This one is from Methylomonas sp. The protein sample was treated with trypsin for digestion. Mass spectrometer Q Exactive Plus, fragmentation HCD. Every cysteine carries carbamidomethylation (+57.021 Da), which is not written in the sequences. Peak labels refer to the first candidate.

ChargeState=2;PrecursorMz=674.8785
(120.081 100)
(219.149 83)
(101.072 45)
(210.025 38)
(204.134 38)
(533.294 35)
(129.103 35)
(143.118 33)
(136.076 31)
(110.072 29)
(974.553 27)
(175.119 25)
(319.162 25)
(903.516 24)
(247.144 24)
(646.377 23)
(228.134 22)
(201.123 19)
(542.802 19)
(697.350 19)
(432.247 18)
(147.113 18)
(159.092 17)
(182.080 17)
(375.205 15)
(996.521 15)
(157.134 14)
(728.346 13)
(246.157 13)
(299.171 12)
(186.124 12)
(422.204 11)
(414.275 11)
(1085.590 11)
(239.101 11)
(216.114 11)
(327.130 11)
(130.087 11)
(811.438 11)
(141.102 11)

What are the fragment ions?
mz,ion
147.11,y1
204.13,y2
319.16,y3
432.25,y4
533.29,y5
646.38,y6
903.52,y9
974.55,y10
247.14,b2
375.21,b3
129.10,y1-H2O
130.09,y1-NH3
186.12,y2-H2O
1085.59,y11-NH3
542.80,y11-H2O^2+
219.15,a2
201.12,int(SL)
228.13,int(VQ)
299.17,int(VQA)
101.07,imm(Q)
120.08,imm(F)

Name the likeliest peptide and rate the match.
1. FVQAGSLLTLDGK, high